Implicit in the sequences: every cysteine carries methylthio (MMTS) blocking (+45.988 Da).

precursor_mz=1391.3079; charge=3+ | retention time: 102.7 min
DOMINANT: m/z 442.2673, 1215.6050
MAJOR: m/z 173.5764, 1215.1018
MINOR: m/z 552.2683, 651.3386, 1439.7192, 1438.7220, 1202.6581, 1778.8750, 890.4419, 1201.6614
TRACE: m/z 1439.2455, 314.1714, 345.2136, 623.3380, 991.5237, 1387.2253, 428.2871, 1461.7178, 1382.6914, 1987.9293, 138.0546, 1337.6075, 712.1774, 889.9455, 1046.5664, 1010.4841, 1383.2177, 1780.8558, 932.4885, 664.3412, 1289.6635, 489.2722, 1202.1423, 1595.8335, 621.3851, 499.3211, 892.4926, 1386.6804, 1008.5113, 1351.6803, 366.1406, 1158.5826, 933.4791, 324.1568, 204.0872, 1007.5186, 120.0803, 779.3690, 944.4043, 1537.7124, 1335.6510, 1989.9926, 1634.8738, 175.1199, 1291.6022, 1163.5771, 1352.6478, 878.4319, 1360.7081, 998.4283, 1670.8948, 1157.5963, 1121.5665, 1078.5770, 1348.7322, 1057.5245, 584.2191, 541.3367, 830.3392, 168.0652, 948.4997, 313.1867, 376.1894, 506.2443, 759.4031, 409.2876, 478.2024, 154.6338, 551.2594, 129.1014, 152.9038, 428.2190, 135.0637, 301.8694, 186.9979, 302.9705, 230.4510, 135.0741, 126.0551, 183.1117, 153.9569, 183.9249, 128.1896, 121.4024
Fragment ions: [(442.27, "y4"), (1215.61, "y24 2+ isotope"), (1215.10, "y24 2+"), (552.27, "int. PPELD"), (651.34, "int. PPELDV"), (1778.88, "y18"), (890.44, "y18 2+ isotope"), (345.21, "y3"), (889.95, "y18 2+"), (892.49, "y8"), (324.16, "int. PPE"), (1007.52, "y9"), (120.08, "immonium F"), (541.34, "y5"), (129.10, "y1-H2O"), (428.22, "int. PSGVS")]
Candidates:
  GQEEGGGWDVEEDLELPPELDVPSGVSGSAEDGFFVPPTK, probability 60%
Neutral mass: 4170.902 Da

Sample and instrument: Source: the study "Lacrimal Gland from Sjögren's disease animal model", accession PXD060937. Sampled organism(s): Mus musculus. Sample conditions: material: lacrimal gland; strain: BALB/c; health: healthy control; time: 38 weeks of age; extract: urea lysate, S-Trap tryptic digest. The digesting enzyme was trypsin. Tandem mass spectra were obtained on Orbitrap Fusion ETD by means of HCD fragmentation.